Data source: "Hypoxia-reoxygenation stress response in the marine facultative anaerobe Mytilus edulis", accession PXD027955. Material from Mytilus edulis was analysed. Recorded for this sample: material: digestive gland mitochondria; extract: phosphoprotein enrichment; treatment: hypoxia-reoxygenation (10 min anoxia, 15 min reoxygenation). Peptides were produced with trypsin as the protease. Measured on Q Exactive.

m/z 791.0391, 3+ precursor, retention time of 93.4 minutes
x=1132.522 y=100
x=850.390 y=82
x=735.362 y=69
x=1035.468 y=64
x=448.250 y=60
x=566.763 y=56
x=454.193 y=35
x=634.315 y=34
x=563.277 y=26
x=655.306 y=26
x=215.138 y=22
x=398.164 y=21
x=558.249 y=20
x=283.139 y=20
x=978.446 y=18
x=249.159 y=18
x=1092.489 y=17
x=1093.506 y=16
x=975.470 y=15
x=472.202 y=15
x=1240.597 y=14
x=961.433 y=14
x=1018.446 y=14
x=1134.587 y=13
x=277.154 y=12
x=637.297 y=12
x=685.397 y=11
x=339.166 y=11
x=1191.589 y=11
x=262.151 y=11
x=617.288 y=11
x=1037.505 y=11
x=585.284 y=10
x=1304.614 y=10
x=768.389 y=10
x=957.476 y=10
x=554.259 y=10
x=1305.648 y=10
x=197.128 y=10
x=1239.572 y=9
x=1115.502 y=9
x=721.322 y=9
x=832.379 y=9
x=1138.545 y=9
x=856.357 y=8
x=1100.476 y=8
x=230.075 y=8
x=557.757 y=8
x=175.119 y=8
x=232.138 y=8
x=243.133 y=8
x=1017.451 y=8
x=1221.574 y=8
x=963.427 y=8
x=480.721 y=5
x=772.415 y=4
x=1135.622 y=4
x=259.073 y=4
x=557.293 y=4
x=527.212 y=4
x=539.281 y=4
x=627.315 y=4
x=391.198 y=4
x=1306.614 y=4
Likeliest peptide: ELNDIKFDYTPGQDTADSVSR
Probability correct: 99%
Modified residues: none; Calculated mass: 2370.0975 Da; Error: -0.9 ppm; Share of listed intensity explained: 73%; Backbone bonds with an ion: 15 of 20; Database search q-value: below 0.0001; Organism: Mytilus edulis; Measured neutral mass: 2370.095 Da; Stretches of unproven order: E1-L2, N3-D4, K6-D8, S18-V19
Annotation: 1132.52 -> y11 | 850.39 -> y8 | 735.36 -> y7 | 1035.47 -> y10 | 448.25 -> y4 | 566.76 -> y11(2+) | 454.19 -> b4-H2O | 634.32 -> y6 | 563.28 -> y5 | 215.14 -> a2 | 398.16 -> int. PGQD | 558.25 -> y11-NH3(2+) | 283.14 -> int. PGQ | 978.45 -> y9 | 975.47 -> b8 | 472.20 -> b4 | 1018.45 -> y10-NH3 | 339.17 -> b3-H2O | 262.15 -> y2 | 617.29 -> y12(2+) | 585.28 -> b5 | 554.26 -> int. KFDY | 1115.50 -> y11-NH3 | 832.38 -> y8-H2O | 1138.55 -> b9 | 230.08 -> int. ND | 557.76 -> y11-H2O(2+) | 175.12 -> y1 | 243.13 -> b2 | 1017.45 -> y10-H2O | 1221.57 -> b10-H2O | 480.72 -> y9-H2O(2+) | 557.29 -> a5 | 527.21 -> int. FDYT | 391.20 -> int. KFD